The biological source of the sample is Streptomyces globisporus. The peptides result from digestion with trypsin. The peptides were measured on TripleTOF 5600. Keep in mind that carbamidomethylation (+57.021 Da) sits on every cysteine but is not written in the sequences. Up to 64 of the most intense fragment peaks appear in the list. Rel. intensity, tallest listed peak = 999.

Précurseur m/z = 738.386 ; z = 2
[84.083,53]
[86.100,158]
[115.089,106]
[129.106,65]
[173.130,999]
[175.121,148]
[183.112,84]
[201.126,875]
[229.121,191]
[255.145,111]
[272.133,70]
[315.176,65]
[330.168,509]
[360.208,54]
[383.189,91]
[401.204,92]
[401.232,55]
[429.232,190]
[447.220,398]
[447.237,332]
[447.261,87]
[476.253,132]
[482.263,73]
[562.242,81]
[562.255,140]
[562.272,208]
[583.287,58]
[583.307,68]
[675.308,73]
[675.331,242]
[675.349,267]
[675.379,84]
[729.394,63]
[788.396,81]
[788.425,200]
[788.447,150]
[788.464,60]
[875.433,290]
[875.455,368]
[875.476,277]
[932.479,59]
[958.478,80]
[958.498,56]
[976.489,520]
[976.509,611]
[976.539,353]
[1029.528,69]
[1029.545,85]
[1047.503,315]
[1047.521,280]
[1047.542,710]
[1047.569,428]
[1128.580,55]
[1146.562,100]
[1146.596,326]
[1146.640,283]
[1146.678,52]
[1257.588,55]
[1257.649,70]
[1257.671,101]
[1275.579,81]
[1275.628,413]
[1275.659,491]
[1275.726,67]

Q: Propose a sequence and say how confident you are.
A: TVEVATSLLDSANR (0.99)

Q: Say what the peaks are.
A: {"a2": 173.130, "y1": 175.121, "b2-H2O": 183.112, "b2": 201.126, "y2-NH3": 272.133, "b3": 330.168, "internal EVAT": 401.204, "b4": 429.232, "y4": 447.237, "b5-H2O": 482.263, "y5": 562.255, "b6-H2O": 583.307, "y6": 675.349, "p-H2O²⁺": 729.394, "y7": 788.425, "y8": 875.455, "y9-H2O": 958.498, "y9": 976.509, "y10-H2O": 1029.528, "b10": 1029.545, "y10": 1047.542, "y11-H2O": 1128.580, "y11": 1146.596, "y12-H2O": 1257.649, "y12": 1275.659}

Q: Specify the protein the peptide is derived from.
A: Gfo/Idh/MocA family oxidoreductase (D3105_18600, A0A423UXT5), residues 310 to 323; number of other genes with the same peptide: 1.

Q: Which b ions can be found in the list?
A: b2, b3, b4 and b10.

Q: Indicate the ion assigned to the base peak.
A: m/z 173.130 is due to a2, that is, the first 2 residues (TV), charge 1+, minus CO.